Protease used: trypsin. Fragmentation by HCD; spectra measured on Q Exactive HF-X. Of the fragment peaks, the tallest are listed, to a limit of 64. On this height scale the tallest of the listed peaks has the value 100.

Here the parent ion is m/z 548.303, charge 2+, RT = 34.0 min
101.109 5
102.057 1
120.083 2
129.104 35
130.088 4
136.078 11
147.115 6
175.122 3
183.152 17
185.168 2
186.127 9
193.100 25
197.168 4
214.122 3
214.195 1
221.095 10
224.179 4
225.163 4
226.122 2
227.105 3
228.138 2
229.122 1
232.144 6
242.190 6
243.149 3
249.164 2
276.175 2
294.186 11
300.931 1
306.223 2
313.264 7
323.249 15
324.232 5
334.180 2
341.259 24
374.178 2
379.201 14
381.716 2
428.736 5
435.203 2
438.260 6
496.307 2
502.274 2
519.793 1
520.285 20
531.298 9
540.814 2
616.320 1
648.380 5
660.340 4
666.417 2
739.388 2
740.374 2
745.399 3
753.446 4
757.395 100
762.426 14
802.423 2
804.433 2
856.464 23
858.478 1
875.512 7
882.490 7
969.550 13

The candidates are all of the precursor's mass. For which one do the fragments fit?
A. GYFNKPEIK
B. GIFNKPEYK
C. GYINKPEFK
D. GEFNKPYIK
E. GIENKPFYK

(C)

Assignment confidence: almost certain, 99%
Identified fragments: [(101.109, "immonium K"), (102.057, "immonium E"), (120.083, "immonium F"), (129.104, "y1-18"), (130.088, "y1-17"), (136.078, "immonium Y"), (147.115, "y1"), (193.100, "a2"), (221.095, "b2"), (276.175, "y2-18"), (294.186, "y2"), (334.180, "b3"), (374.178, "PEF internal"), (381.716, "y6^2+"), (438.260, "y7^2+"), (502.274, "y4-18"), (519.793, "y8^2+"), (520.285, "y4"), (648.380, "y5"), (745.399, "y6-17"), (762.426, "y6"), (802.423, "b7"), (858.478, "y7-17"), (875.512, "y7")]